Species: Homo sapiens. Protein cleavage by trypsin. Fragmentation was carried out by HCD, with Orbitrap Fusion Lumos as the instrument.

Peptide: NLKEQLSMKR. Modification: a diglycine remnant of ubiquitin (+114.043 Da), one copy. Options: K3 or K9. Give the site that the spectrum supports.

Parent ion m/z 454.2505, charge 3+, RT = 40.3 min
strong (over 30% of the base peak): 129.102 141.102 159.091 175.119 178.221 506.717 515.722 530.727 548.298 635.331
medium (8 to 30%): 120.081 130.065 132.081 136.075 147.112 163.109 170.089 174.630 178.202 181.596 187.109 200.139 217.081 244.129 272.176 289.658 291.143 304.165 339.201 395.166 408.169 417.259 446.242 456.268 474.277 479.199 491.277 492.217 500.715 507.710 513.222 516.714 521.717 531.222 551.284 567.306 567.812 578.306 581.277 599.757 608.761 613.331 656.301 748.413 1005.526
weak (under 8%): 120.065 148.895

Ion evidence (y3 at 548.298, b5 at 613.331 and y4 at 635.331) fits K9, not K3. K9 is the modified position, so the peptide reads NLKEQLSMK(gg)R.

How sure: 0.99
Identified fragments:
| m/z | ion |
|---|---|
| 175.119 | y1 |
| 200.139 | a2 |
| 339.201 | b3-NH3 |
| 417.259 | y2 |
| 548.298 | y3 |
| 567.306 | y8^2 |
| 567.812 | y8^2 isotope |
| 613.331 | b5 |
| 635.331 | y4 |
| 748.413 | y5 |
| 1005.526 | y7 |